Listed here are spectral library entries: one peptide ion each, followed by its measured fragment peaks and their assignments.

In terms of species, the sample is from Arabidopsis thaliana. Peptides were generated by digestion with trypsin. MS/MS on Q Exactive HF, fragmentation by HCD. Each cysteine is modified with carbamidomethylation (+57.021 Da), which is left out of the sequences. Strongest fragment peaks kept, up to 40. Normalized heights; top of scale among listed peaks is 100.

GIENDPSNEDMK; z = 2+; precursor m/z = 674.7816
102.056 [6] imm. E
129.102 [19] y1-H2O
130.087 [5] y1-NH3
143.118 [100] a2
147.113 [26] y1
171.113 [53] b2
185.165 [6]
203.066 [13]
213.161 [5]
226.082 [18]
243.133 [6] internal IE
278.152 [22] y2
300.154 [7] b3
302.108 [18]
316.149 [21]
341.109 [18] internal END-H2O
359.118 [6] internal END
393.178 [8] y3
410.679 [14] y7(2+)
445.191 [5]
517.742 [7]
529.221 [5] b5
531.326 [7]
543.203 [14] internal PSNED
574.283 [32]
636.270 [5] y5
661.368 [5]
666.308 [12]
723.300 [14] y6
790.407 [31]
791.400 [6]
820.351 [96] y7
874.384 [18]
905.438 [38]
906.453 [11]
935.380 [19] y8
1034.478 [31]
1049.414 [21] y9
1161.443 [7] y10-NH3
1178.461 [7] y10
How sure: 90%